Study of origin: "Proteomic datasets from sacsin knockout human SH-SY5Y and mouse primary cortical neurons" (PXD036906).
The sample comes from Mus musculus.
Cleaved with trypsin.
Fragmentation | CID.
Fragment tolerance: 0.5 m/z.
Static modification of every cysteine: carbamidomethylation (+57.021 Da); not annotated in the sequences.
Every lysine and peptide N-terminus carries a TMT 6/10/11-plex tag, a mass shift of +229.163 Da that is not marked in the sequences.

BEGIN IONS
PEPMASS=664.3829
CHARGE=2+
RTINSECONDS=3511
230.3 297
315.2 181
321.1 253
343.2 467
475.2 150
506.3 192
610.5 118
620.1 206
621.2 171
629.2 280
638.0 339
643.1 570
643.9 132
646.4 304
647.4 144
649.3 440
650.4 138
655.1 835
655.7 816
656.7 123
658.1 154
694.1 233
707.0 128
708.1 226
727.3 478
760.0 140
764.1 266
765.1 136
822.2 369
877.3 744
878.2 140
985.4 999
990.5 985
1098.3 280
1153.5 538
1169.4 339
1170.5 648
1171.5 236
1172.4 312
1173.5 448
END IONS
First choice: LYNSGLLYR (0.99)
Modifications: only the fixed ones; Formula: C59[13C]4H99N14[15N]O16; Theoretical neutral mass: 1326.7499 Da; Precursor error: +1.0 ppm; Intensity explained: 48%; Cleavages seen: 8 of 8; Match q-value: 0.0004; Protein match: Valine--tRNA ligase, mitochondrial (Vars2, Q3U2A8); Position in protein: 264-272; Neutral mass: 1326.751 Da; Order taken from the database: none
Identified fragments: 708.1 = y6, 822.2 = y7 +N, 985.4 = y8 +Y, 343.2 = b1 +L, 506.3 = b2 +Y, 620.1 = b3 +N, 707.0 = b4 +S, 764.1 = b5 +G, 877.3 = b6 +L, 990.5 = b7 +L, 1153.5 = b8 +Y, 321.1 = y2-NH3, 315.2 = a1, 655.1 = precursor-H2O++, 765.1 = b5 isotope, 878.2 = b6 isotope